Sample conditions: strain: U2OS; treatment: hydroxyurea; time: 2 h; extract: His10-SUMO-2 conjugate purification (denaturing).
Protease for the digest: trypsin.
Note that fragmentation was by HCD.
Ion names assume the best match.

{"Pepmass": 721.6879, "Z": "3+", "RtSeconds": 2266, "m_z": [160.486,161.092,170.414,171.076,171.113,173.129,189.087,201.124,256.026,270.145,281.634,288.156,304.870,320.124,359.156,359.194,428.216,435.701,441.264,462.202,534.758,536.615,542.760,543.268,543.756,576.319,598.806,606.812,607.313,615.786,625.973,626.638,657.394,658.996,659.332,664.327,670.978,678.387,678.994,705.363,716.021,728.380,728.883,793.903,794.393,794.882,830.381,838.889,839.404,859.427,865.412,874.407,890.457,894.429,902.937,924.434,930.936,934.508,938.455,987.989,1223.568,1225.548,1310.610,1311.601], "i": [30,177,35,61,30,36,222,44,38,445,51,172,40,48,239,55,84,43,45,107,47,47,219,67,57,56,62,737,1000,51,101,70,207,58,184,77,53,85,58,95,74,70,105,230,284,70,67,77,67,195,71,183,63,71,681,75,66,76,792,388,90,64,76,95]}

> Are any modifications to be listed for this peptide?
Yes, it carries carbamidomethylation on C15.

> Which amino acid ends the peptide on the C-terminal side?
Lysine, symbol K.

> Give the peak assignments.
728.380,y11++
793.903,y12++
859.427,y13++
902.937,y14++
938.455,y15++
625.973,y15+++
987.989,y16++
658.996,y16+++
189.087,b2
288.156,b3
359.194,b4
894.429,y14-NH3++
171.076,b2-H2O
270.145,b3-H2O
428.216,b5-H2O
161.092,a2
171.113,VA internal
173.129,TV-CO internal
201.124,TV internal
359.156,QET internal
728.883,y11++ iso1

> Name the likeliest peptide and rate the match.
{"STVASMMHRQETVEC(+57.02)LRK": "99%"}